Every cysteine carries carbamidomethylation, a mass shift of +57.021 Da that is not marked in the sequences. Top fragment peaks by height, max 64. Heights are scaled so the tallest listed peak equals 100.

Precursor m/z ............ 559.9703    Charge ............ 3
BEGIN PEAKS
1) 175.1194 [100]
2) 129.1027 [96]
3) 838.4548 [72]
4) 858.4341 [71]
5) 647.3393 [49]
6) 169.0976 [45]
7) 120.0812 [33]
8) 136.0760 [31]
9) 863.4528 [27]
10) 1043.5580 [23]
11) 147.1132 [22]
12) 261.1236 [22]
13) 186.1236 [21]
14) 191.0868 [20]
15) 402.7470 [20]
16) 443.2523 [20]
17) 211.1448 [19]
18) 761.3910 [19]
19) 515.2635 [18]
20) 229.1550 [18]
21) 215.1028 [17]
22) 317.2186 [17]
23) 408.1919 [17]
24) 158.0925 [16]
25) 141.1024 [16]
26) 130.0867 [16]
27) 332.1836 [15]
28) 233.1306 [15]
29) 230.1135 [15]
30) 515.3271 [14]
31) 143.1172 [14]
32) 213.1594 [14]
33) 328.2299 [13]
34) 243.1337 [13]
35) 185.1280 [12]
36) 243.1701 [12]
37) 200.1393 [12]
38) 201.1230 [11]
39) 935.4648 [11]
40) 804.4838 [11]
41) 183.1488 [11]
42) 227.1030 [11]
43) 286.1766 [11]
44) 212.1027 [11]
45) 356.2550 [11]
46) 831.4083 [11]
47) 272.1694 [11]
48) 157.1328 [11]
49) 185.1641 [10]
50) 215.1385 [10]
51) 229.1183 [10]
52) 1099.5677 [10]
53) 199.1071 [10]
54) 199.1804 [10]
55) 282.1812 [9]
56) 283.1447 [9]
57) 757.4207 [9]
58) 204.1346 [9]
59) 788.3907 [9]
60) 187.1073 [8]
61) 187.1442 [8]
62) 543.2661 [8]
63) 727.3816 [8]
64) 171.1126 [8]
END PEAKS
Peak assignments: y1 +R 175.1194, y5 647.3393, y6 +N 761.3910, y7 +P 858.4341, y9 +GK 1043.5580, y1-NH3 158.0925, internal PYF 408.1919, immonium F 120.0812, immonium Y 136.0760
Suggested sequence: KPYFVGKPNPLMMR
ID confidence: highly likely
Modified residues: none
Molecular formula: C78H124N20O17S2
Theoretical neutral mass: 1676.8895 Da
Mass error: -0.2 ppm
Explained intensity: 28%
Cleavages seen: 5 of 13
Protein: Ribonucleotide monophosphatase NagD (nagD, A0ABY3ZAY2)
Protein positions: 178-191
Taxon: Streptomyces rimosus
Residues the ladder does not order: K1-V5, G6-K7, P10-M13

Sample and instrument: The sample material stems from Streptomyces rimosus subsp. rimosus. Recorded for this sample: material: cells. Protein digestion was performed with trypsin. The spectra were recorded on Q Exactive HF. Charge deconvolution was applied to those fragments whose charge was readable.